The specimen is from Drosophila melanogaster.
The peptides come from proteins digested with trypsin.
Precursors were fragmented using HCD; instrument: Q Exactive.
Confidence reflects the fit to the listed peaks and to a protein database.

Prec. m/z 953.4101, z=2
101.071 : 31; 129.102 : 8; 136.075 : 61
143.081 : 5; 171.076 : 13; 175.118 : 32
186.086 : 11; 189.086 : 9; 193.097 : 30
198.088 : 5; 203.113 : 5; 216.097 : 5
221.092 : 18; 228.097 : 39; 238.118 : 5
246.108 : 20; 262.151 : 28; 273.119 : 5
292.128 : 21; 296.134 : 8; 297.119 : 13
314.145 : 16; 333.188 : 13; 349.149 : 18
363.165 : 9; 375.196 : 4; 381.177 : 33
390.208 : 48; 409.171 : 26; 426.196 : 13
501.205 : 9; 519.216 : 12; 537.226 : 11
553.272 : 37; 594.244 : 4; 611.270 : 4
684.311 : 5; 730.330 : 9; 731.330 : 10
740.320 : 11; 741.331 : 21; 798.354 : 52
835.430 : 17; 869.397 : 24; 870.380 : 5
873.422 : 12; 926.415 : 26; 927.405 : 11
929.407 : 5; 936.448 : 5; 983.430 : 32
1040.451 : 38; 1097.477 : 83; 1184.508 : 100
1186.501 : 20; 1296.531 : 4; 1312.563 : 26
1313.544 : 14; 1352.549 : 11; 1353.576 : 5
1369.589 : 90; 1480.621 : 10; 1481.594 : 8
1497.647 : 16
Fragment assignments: 1184.508 is y14; 1369.589 is y16; 1097.477 is y13; 136.075 is Imm-Y; 798.354 is y8; 390.208 is y4; 228.097 is b3-H2O; 1040.451 is y12; 553.272 is y5; 381.177 is a4; 983.430 is y11; 175.118 is y1; 101.071 is Imm-Q; 193.097 is internal GY-CO; 262.151 is y2; 409.171 is b4; 1312.563 is y15; 926.415 is y10; 869.397 is y9; 292.128 is internal YQ; 741.331 is y7; 246.108 is b3; 221.092 is internal GY; 349.149 is internal GYQ; 314.145 is internal QGQ; 1497.647 is y17; 171.076 is b2-H2O; 333.188 is y3; 519.216 is b5-H2O; 537.226 is b5; 186.086 is internal QG; 740.320 is y17-H2O^2; 1352.549 is y16-NH3; 1480.621 is y17-NH3; 189.086 is b2; 273.119 is internal GQS; 198.088 is internal QS-H2O; 684.311 is y6; 216.097 is internal QS; 594.244 is b6
Top hit: STGYQGQSGGGGAGGMYGASR
Estimated probability: 0.99
Runners-up: none found
Chemical formula: C76H116N26O30S
Precursor mass error: -0.8 ppm
Intensity explained: 84%
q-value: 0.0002
Protein: RE24907p (Saf-B, Q8IGV1)
Protein positions: 944-964
Organism: Drosophila melanogaster
Neutral mass: 1904.806 Da